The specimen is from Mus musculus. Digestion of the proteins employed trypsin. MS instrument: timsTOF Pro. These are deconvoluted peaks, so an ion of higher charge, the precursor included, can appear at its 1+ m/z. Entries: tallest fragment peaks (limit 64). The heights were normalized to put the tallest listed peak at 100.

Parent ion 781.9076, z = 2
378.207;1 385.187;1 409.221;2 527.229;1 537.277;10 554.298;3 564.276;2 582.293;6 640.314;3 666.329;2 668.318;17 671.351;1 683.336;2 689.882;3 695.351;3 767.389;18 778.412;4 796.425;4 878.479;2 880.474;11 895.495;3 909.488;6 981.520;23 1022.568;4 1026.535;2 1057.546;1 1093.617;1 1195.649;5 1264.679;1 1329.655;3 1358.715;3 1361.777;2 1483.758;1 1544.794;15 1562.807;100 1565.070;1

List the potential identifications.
{"FGYK(+86.04)TIVMGASFR": "very likely, 90%"}

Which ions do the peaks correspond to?
1562.807 -> p | 981.520 -> y9 | 767.389 -> y7 | 668.318 -> y6 | 880.474 -> y8 | 537.277 -> y5 | 582.293 -> b4 | 1195.649 -> y10 | 778.412 -> b6-H2O | 796.425 -> b6 | 1358.715 -> y11 | 895.495 -> b7 | 554.298 -> a4 | 683.336 -> b5 | 1026.535 -> b8 | 409.221 -> y3 | 564.276 -> b4-H2O | 671.351 -> y11-NH3 2+

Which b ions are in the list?
b4, b5, b6, b7 and b8.